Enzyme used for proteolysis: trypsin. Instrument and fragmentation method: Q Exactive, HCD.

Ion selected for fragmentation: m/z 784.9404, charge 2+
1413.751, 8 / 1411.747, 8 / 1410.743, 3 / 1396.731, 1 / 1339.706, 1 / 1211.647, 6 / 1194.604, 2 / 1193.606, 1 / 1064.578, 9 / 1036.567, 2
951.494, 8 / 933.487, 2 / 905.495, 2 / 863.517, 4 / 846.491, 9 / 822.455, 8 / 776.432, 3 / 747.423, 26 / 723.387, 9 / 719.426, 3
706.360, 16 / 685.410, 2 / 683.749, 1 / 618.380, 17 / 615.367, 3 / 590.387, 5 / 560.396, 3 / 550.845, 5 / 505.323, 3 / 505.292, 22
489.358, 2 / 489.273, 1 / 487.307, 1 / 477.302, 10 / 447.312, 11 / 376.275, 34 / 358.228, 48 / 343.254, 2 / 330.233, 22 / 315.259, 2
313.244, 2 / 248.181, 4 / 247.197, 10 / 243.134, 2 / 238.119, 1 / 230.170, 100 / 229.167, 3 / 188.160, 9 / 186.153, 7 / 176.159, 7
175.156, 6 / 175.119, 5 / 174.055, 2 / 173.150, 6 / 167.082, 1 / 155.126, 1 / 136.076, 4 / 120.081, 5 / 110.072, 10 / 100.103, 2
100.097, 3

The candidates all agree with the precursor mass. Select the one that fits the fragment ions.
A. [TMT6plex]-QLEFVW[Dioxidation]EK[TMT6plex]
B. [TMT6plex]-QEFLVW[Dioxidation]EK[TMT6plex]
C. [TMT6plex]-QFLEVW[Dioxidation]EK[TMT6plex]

Final answer: C, [TMT6plex]-QFLEVW[Dioxidation]EK[TMT6plex].

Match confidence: 0.90
Fragment annotation:
imm. F 120.081
intact tag 230.170
LE internal 243.134
a1 330.233
b1 358.228
y1 376.275
a2 477.302
y2-H2O 487.307
FLEV internal 489.273
b2 505.292
y2 505.323
a3 590.387
b3 618.380
y3-NH3 706.360
a4 719.426
y3 723.387
b4 747.423
prec-NH3++ 776.432
y4 822.455
b5 846.491
y5-H2O 933.487
y5 951.494
b7 1193.606
y7 1211.647